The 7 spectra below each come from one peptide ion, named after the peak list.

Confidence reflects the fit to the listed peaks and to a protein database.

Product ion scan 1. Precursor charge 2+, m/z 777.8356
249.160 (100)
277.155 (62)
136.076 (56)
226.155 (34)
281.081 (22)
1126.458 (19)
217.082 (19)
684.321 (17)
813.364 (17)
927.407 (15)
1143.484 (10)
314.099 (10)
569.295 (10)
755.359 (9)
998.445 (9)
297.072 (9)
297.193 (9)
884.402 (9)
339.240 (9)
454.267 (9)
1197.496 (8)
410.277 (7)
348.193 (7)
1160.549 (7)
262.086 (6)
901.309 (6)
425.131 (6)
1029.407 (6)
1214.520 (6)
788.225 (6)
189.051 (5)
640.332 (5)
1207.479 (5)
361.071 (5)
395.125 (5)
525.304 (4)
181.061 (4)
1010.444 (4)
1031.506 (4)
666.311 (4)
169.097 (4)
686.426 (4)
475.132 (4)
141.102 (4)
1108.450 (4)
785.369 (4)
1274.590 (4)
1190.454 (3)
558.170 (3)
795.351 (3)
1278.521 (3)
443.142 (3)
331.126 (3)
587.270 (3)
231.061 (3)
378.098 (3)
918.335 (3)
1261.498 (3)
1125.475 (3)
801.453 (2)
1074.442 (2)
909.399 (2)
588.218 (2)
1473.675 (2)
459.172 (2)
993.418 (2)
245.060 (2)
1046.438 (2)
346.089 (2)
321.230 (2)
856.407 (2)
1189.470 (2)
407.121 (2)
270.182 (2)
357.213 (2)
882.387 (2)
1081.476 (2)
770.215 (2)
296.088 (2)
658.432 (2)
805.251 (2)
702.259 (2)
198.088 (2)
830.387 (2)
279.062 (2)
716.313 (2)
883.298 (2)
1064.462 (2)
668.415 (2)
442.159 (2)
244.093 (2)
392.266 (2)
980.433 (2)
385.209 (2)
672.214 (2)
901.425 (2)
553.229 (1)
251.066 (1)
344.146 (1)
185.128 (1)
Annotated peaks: 281.081 y2, 395.125 y3, 1207.479 y10, 1278.521 y11, 277.155 b2, 348.193 b3, 686.426 b6, 801.453 b7, 1031.506 b9, 1160.549 b10, 1274.590 b11, 217.082 y2-64, 331.126 y3-64, 378.098 y3-17, 805.251 y7-64, 918.335 y8-64, 1143.484 y10-64, 1189.470 y10-18, 1190.454 y10-17, 1214.520 y11-64, 1261.498 y11-17, 668.415 b6-18, 249.160 a2, 658.432 a6, 141.102 int AP-28, 169.097 int AP, 185.128 int LA, 226.155 int PK, 231.061 int DD, 244.093 int EN, 262.086 int NM[Oxidation], 297.193 int APK, 339.240 int PKI, 344.146 int IDD, 346.089 int DDD, 357.213 int KID, 410.277 int LAPK, 454.267 int PKID, 459.172 int IDDD, 475.132 int DDDE, 569.295 int PKIDD, 684.321 int PKIDDD, 136.076 imm(Y)
Ranking:
#1 YLAPKIDDDENM[Oxidation]D: firm

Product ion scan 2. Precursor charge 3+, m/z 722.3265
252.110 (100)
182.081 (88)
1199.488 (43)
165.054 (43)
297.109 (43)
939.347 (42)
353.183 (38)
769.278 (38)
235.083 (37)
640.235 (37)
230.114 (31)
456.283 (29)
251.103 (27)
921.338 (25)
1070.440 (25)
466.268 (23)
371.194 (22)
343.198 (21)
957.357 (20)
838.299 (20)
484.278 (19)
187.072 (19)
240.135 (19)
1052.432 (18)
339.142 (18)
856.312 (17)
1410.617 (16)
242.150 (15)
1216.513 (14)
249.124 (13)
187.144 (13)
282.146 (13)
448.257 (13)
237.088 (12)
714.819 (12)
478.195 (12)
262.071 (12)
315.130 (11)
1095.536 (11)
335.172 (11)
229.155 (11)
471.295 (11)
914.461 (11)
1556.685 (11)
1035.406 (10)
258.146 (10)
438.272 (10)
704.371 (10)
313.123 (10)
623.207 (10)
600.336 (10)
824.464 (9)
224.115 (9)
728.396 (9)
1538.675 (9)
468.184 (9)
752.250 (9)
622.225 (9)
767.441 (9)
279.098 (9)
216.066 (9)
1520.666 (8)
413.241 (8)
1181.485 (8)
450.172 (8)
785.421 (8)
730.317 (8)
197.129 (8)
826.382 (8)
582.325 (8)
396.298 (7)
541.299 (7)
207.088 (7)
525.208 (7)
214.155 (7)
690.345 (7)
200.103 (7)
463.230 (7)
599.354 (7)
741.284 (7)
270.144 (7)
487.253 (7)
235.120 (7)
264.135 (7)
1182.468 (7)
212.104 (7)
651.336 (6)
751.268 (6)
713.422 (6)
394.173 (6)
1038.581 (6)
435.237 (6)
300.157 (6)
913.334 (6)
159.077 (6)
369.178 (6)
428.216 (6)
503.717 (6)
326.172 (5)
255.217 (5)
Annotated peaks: 182.081 y1, 297.109 y2, 1095.536 y9, 252.110 b2, 339.142 b3, 468.184 b4, 525.208 b5, 640.235 b6, 769.278 b7, 856.312 b8, 957.357 b9, 1070.440 b10, 1199.488 b11, 714.819 b13(2+), 1556.685 b14, 279.098 y2-18, 478.195 y4-18, 690.345 y12-17(2+), 235.083 b2-17, 450.172 b4-18, 622.225 b6-18, 623.207 b6-17, 751.268 b7-18, 752.250 b7-17, 838.299 b8-18, 939.347 b9-18, 1052.432 b10-18, 1181.485 b11-18, 1182.468 b11-17, 1410.617 b13-18, 1538.675 b14-18, 826.382 b15-18(2+), 224.115 a2, 741.284 a7, 159.077 int EG-28, 187.072 int EG, 200.103 int QA, 212.104 int TQ-18, 214.155 int QI-28, 230.114 int TQ, 240.135 int EK-18, 242.150 int QI, 258.146 int EK, 315.130 int QAD, 343.198 int TQI, 428.216 int IQAD, 471.295 int KTQI, 487.253 int EKTQ
Ranking:
#1 NHSEGDESTIEKTQIQADY: firm

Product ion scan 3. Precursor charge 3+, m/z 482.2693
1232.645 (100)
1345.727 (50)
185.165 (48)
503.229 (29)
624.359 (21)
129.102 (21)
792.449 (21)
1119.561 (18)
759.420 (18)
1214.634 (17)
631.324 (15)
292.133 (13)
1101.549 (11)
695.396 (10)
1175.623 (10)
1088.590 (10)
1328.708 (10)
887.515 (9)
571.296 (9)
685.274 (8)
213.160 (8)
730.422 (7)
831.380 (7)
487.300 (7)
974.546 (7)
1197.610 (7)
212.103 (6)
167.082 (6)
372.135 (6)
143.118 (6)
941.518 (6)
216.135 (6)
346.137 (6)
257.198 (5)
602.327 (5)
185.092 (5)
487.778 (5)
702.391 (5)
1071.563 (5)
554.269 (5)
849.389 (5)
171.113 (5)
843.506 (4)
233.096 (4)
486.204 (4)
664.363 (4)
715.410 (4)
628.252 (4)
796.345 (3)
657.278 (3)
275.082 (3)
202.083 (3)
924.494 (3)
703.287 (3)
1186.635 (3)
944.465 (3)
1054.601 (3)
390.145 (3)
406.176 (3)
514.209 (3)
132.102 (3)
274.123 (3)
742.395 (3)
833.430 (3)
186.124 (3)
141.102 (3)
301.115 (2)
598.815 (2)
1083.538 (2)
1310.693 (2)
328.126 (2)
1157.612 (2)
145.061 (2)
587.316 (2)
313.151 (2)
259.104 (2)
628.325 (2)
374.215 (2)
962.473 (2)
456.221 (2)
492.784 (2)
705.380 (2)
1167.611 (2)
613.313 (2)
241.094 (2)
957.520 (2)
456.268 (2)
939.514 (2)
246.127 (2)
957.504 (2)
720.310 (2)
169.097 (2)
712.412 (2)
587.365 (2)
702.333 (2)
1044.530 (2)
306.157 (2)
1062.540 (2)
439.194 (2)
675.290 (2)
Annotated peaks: 132.102 y1, 292.133 y2, 406.176 y3, 503.229 y4, 631.324 y5, 759.420 y6, 887.515 y7, 974.546 y8, 487.778 y8(2+), 1088.590 y9, 1175.623 y10, 1232.645 y11, 1345.727 y12, 213.160 b2, 274.123 y2-18, 486.204 y4-17, 742.395 y6-17, 957.520 y8-17, 1071.563 y9-17, 1157.612 y10-18, 1214.634 y11-18, 1328.708 y12-17, 664.363 y12-18(2+), 185.165 a2, 143.118 int LG-28, 145.061 int GS, 171.113 int LG, 202.083 int SN, 212.103 int PN, 216.135 int SK, 241.094 int GSN-18, 257.198 int KK, 259.104 int GSN, 275.082 int NC[Carbamidomethyl], 346.137 int GSNS, 372.135 int PNC[Carbamidomethyl]
Ranking:
#1 VLGSNSKKKPNC[Carbamidomethyl]L: firm

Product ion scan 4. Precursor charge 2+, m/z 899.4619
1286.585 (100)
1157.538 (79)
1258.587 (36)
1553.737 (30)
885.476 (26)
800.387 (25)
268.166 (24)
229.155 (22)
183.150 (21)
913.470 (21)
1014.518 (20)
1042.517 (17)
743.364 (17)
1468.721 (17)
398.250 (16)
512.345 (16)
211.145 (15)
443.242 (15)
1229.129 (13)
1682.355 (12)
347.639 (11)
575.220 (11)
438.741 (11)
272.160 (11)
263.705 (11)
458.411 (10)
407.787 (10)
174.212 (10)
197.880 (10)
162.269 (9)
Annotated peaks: 512.345 y5, 398.250 b4, 743.364 b7, 800.387 b8, 913.470 b9, 1042.517 b10, 1157.538 b11, 1286.585 b12, 1553.737 b15, 885.476 a9, 1014.518 a10, 1258.587 a12, 183.150 int PI-28, 211.145 int PI, 268.166 int PIG
Ranking:
#1 ARGINAC[Carbamidomethyl]GIEDEPIGIL: firm

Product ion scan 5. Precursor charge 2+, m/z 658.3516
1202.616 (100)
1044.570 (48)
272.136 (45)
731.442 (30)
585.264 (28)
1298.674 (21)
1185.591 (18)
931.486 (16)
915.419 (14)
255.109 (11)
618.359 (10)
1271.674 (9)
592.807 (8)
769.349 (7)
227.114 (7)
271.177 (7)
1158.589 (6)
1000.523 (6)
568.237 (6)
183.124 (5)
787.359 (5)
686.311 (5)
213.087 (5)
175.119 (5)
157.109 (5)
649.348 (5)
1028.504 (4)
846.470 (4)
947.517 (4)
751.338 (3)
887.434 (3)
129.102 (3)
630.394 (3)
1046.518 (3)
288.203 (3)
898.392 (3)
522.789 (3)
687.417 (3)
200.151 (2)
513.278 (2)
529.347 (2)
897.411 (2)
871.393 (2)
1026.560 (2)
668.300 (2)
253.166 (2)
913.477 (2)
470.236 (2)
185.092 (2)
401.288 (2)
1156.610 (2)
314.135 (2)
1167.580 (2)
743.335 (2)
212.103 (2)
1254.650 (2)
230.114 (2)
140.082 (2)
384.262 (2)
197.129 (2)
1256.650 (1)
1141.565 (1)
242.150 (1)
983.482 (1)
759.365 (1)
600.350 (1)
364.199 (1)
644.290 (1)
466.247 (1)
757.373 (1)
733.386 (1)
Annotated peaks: 288.203 y2, 401.288 y3, 529.347 y4, 630.394 y5, 731.442 y6, 846.470 y7, 947.517 y8, 1044.570 y9, 522.789 y9(2+), 272.136 b2, 470.236 b4, 585.264 b5, 686.311 b6, 787.359 b7, 915.419 b8, 1028.504 b9, 592.807 b10(2+), 271.177 y2-17, 384.262 y3-17, 1026.560 y9-18, 255.109 b2-17, 568.237 b5-17, 668.300 b6-18, 769.349 b7-18, 897.411 b8-18, 898.392 b8-17, 1167.580 b10-17, 759.365 a7, 649.348 precursor-18(2+), 185.092 int DP-28, 212.103 int TQ-18, 213.087 int DP, 230.114 int TQ, 242.150 int QI, 314.135 int DPT, 644.290 int PTDTTQ
Ranking:
#1 RDPTDTTQIRL: firm

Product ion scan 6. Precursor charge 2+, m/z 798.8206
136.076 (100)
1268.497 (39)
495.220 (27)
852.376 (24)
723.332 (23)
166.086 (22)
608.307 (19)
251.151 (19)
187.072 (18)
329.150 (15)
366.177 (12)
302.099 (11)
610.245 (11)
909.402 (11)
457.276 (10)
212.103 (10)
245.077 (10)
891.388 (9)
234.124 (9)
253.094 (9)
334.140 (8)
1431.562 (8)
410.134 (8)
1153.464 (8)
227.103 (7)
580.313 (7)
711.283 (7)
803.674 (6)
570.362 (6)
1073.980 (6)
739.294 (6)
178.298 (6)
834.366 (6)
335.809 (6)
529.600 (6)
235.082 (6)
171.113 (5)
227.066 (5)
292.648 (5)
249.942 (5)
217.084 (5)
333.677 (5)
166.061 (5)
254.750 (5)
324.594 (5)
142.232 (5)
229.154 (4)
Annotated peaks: 166.086 y1, 329.150 y2, 251.151 b2, 366.177 b3, 495.220 b4, 608.307 b5, 723.332 b6, 852.376 b7, 909.402 b8, 1153.464 b10, 1268.497 b11, 1431.562 b12, 834.366 b7-18, 891.388 b8-18, 580.313 a5, 187.072 int EG, 217.084 int DE-28, 227.066 int DE-18, 245.077 int DE, 253.094 int HD, 302.099 int DEG, 136.076 imm(Y)
Ranking:
#1 LHDELDEGEDDYF: firm

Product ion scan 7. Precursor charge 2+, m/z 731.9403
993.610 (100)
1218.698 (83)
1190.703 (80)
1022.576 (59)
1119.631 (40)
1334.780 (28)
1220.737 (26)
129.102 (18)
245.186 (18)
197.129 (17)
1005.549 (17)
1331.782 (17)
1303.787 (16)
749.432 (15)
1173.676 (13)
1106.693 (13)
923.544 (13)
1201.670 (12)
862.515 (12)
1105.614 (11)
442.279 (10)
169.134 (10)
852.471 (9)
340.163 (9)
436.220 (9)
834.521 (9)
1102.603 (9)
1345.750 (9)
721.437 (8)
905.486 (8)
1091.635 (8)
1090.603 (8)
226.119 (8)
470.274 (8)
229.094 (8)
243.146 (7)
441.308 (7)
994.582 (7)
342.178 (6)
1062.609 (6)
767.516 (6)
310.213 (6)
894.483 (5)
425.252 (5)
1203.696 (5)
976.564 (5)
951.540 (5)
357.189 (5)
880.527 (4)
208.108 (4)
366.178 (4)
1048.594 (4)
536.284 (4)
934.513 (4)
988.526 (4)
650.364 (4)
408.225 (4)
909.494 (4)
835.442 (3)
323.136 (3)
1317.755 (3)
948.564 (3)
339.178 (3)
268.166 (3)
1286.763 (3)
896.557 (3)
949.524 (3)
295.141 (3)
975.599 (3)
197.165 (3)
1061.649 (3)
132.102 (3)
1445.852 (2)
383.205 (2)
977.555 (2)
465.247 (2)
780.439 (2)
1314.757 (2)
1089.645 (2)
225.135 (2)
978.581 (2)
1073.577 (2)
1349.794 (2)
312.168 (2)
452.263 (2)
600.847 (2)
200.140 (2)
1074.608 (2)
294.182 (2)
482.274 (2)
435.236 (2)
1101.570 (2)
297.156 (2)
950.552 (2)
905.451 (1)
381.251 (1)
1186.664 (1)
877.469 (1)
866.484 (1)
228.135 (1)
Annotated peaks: 132.102 y1, 245.186 y2, 441.308 y4, 767.516 y7, 896.557 y8, 993.610 y9, 1106.693 y10, 1220.737 y11, 1334.780 y12, 243.146 b2, 357.189 b3, 470.274 b4, 852.471 b7, 951.540 b8, 1022.576 b9, 1119.631 b10, 1218.698 b11, 1331.782 b12, 975.599 y9-18, 1317.755 y12-17, 225.135 b2-18, 226.119 b2-17, 339.178 b3-18, 340.163 b3-17, 452.263 b4-18, 835.442 b7-17, 934.513 b8-17, 1005.549 b9-17, 1102.603 b10-17, 1201.670 b11-17, 600.847 b11-18(2+), 1314.757 b12-17, 442.279 a4, 923.544 a8, 994.582 a9, 1091.635 a10, 1190.703 a11, 1303.787 a12, 169.134 int PV-28, 197.129 int PV, 200.140 int NL-28, 228.135 int NL, 229.094 int NN, 268.166 int VAP, 310.213 int PVI, 342.178 int NNL, 381.251 int APVI, 383.205 int PER, 482.274 int PERV, 650.364 int PERVAP
Ranking:
#1 KNNLPERVAPVIL: firm

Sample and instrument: Derived from Caenorhabditis elegans. Proteins were proteolysed with chymotrypsin.